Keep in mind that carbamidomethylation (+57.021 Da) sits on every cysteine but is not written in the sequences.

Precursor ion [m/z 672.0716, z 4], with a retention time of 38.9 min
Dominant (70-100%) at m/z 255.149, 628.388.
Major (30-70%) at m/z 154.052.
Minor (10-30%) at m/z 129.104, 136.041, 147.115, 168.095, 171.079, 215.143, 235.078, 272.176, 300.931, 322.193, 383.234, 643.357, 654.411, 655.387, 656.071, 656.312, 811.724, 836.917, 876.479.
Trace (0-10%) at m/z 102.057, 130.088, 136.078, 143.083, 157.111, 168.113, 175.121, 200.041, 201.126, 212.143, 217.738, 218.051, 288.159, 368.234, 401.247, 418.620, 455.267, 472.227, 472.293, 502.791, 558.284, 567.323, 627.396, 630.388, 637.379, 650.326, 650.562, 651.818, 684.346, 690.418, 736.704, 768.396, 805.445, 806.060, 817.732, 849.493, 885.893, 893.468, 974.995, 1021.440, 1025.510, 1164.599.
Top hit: SM[+15.9949]ENGTTYLHTDDAEKADTVTLEK
Confidence: 0.90
PTMs: oxidation on M2
Chemical formula: C111H177N29O46S
Theoretical neutral mass: 2684.2123 Da
Share of listed intensity explained: 24%
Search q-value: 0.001
Taxon: Brochothrix thermosphacta
Neutral mass: 2684.257 Da
Residues whose order the peaks leave open: S1-M2, E3-N4, G5-T6, Y8-L9, H10-E15, T19-E23
Annotation: imm. E at 102.06, y1-18 at 129.10, y1-17 at 130.09, imm. Y at 136.08, y1 at 147.12, b2-64 at 171.08, b2 at 235.08, y9^2 at 502.79, y15^3 at 558.28, y17^3 at 650.33, parent-64^4 at 656.07, y6 at 690.42, y20^3 at 736.70, y7 at 805.45, y22^3 at 817.73, y15^2 at 836.92, y8 at 876.48, y17^2 at 975.00, y18^2 at 1025.51

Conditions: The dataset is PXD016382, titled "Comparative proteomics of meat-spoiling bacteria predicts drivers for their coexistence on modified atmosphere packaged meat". Conditions of this sample: material: bacterial cells; medium: meat simulation medium; time: exponential growth phase. Cleaved with trypsin. Precursors were fragmented using HCD; instrument: Q Exactive HF-X.